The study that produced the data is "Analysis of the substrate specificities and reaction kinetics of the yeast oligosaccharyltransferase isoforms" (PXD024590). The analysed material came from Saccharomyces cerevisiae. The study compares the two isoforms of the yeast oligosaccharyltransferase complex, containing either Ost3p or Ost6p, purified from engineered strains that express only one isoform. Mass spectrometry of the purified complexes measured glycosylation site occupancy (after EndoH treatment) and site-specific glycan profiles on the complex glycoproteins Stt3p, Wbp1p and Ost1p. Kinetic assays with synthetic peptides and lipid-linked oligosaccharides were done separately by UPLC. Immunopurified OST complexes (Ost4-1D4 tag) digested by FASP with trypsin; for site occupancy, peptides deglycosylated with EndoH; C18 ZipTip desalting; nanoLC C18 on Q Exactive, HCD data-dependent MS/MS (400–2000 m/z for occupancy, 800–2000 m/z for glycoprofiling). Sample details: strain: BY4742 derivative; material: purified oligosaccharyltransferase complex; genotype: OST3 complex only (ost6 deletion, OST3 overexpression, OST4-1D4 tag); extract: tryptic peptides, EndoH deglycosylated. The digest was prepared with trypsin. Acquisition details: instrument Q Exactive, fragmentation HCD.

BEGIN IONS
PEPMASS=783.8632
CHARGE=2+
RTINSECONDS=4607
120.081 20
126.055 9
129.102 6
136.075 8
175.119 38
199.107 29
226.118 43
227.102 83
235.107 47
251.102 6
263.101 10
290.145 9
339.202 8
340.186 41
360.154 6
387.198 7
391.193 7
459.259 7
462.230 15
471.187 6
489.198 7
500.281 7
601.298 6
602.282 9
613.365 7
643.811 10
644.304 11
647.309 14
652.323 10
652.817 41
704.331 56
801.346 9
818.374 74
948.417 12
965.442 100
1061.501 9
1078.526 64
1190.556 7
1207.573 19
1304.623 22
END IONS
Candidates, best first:
  DFPQ[+0.9840]LFNGGQATDR - confident, 99%
Mods: deamidation on Q4 | Explained intensity: 86% | Bonds covered: 11 of 13 | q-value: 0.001 | Source protein: Dolichyl-diphosphooligosaccharide--protein glycosyltransferase subunit STT3 (STT3, P39007) | Protein positions: 636-649 | Precursor neutral mass: 1565.712 Da
Ion assignments:
  965.442 y9
  227.102 int(PQ[+0.9840])
  818.374 y8
  1078.526 y10
  704.331 y7
  235.107 a2
  340.186 int(PQ[+0.9840]L)
  652.817 y12^2+
  175.119 y1
  199.107 int(PQ[+0.9840]-28)
  1304.623 y12
  120.081 F immonium
  1207.573 y11
  462.230 y4
  647.309 y6
  948.417 y9-17
  644.304 y12-17^2+
  643.811 y12-18^2+
  263.101 b2
  801.346 y8-17
  1061.501 y10-17
  290.145 y2
  602.282 b5
  391.193 y3
  489.198 b4
  471.187 b4-18
  360.154 b3
  601.298 int(PQ[+0.9840]LFN)